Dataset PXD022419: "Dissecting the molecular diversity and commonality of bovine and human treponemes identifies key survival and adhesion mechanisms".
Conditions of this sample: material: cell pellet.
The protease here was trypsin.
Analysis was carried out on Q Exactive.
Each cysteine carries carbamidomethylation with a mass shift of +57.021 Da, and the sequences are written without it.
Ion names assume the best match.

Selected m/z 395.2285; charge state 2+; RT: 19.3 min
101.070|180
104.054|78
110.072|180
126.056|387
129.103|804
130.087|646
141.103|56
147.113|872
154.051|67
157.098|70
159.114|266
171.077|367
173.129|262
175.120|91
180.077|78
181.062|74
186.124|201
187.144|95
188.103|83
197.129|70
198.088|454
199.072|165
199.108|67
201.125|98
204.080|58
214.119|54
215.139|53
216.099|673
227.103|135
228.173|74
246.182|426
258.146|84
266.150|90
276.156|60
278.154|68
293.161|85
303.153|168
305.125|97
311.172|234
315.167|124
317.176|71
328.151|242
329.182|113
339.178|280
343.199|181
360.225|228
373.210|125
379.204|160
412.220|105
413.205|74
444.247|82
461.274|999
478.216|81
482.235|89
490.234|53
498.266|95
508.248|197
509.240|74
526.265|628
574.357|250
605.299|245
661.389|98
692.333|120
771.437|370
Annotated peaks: y4 = 461.27, y1 = 147.11, y1-H2O = 129.10, b2 = 216.10, y1-NH3 = 130.09, b5-H2O = 526.27, b2-H2O = 198.09, y2 = 246.18, int SL-CO = 173.13, y5 = 574.36, b3-H2O = 311.17, y3 = 360.23, int NV-CO = 186.12, y3-NH3 = 343.20, a1 = 101.07, b2-NH3 = 199.07, int TNV = 315.17, b3 = 329.18, b4-H2O = 412.22, y6 = 661.39, int SL = 201.13, int LT-CO = 187.14, a2 = 188.10, y4-NH3 = 444.25, y2-H2O = 228.17, b4-NH3 = 413.21, int LT-H2O = 197.13, int NV = 214.12, int LT = 215.14
Proposed peptide: QSLTNVK
Probability correct: 99%
Theoretical neutral mass: 788.4392 Da; Backbone bonds with an ion: 6 of 6; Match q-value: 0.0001; From protein: Ketoacid-binding protein (yjgF, A0A0B7GPA7); Position in protein: 53-59; Observed mass: 788.442 Da
Apparently also in the isolation window: VSPETMK, charge 2, m/z 396.20; its peaks: y2 = 278.15, y3 = 379.20, y4 = 508.25, y5 = 605.30, y6 = 692.33